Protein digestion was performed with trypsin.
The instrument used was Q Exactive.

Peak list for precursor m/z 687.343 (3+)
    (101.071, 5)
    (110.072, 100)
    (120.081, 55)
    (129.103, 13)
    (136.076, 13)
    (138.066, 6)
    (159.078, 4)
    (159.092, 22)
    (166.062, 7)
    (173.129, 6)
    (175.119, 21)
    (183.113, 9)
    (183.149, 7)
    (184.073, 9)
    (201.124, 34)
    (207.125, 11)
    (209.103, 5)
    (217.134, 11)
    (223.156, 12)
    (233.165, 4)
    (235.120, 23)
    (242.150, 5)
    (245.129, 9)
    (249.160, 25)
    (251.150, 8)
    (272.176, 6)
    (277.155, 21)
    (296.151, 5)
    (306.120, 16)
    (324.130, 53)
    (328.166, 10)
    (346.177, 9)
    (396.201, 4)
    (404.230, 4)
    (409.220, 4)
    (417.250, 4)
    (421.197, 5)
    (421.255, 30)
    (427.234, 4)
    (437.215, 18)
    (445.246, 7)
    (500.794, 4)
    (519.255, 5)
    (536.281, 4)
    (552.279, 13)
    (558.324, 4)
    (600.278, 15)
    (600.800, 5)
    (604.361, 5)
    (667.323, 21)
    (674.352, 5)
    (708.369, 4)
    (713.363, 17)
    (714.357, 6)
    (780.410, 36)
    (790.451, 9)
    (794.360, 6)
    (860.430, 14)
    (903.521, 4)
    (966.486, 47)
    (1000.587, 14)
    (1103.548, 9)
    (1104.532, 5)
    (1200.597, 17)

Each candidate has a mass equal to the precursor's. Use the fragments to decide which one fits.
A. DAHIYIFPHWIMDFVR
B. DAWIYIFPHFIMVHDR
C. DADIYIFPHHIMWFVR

Pick A, DAHIYIFPHWIMDFVR. Matching b and y ions: 15 for A, 1 for B and 2 for C.

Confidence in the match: 99%
Assigned peaks: {"imm H": 110.072, "imm F": 120.081, "imm Y": 136.076, "a2": 159.078, "imm W": 159.092, "y1": 175.119, "int. PH-CO": 207.125, "int. AH": 209.103, "int. FP-CO": 217.134, "int. HI-CO": 223.156, "int. PH": 235.120, "int. FP": 245.129, "int. IY-CO": 249.160, "int. HI": 251.150, "int. IY": 277.155, "b3-H2O": 306.120, "b3": 324.130, "y3-NH3": 404.230, "a4": 409.220, "int. PHW": 421.197, "y3": 421.255, "b4": 437.215, "y4-NH3": 519.255, "y4": 536.281, "y8^2": 552.279, "b5": 600.278, "y9^2": 600.800, "y5": 667.323, "b6": 713.363, "y6": 780.410, "b7": 860.430, "y7": 966.486, "y8": 1103.548, "y9": 1200.597}